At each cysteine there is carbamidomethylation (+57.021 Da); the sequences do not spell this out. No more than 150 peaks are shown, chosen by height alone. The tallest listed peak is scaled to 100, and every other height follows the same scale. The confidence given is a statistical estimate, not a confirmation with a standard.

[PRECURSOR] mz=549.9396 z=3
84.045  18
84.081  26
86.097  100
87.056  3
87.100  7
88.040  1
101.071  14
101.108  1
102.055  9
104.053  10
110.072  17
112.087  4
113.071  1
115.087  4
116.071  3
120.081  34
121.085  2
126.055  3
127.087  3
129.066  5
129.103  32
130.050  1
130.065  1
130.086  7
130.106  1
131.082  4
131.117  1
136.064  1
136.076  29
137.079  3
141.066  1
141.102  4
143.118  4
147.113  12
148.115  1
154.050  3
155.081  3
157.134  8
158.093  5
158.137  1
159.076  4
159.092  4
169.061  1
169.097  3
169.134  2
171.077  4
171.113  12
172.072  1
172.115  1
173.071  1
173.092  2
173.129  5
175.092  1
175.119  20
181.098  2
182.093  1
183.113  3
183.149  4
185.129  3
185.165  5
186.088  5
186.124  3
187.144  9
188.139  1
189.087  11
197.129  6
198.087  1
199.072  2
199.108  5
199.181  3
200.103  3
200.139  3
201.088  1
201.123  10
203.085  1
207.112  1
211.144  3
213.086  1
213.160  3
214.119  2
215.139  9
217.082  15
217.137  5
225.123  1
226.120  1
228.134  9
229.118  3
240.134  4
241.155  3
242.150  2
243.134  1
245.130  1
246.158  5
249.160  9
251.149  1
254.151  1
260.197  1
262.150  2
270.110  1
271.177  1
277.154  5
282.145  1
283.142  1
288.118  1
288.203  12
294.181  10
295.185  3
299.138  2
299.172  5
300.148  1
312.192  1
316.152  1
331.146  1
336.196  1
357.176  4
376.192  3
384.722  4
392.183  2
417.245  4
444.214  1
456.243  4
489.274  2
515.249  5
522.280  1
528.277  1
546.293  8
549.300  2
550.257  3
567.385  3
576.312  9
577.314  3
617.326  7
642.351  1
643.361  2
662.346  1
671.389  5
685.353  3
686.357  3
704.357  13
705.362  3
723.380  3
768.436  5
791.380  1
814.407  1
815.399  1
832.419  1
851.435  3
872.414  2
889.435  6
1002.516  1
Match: SEVQAMLGQSAEELR
Match probability: 99%
Calculated monoisotopic mass: 1646.7934 Da | Intensity explained: 38% | Cleavages seen: 13 of 14
Fragment matches: 175.119 y1 | 288.203 y2 | 417.245 y3 | 546.293 y4 | 617.326 y5 | 704.357 y6 | 832.419 y7 | 889.435 y8 | 1002.516 y9 | 217.082 b2 | 316.152 b3 | 444.214 b4 | 515.249 b5 | 158.093 y1-NH3 | 271.177 y2-NH3 | 528.277 y4-H2O | 814.407 y7-H2O | 815.399 y7-NH3 | 872.414 y8-NH3 | 199.072 b2-H2O | 189.087 a2 | 270.110 internal SAE-H2O | 288.118 internal SAE | 299.172 internal VQA | 331.146 internal QAM | 357.176 internal EVQ | 84.045 imm E-H2O | 86.097 imm L/I | 101.071 imm Q | 102.055 imm E | 104.053 imm M | 112.087 imm R-NH3 | 87.100 imm L/I+i | 705.362 y6+i

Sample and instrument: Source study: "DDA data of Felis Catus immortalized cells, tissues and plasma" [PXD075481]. The specimen is from Felis catus. Sample conditions: material: brain tissue; health: healthy. The sample was digested using trypsin. The instrument in this experiment was Q Exactive HF; ions were fragmented by HCD.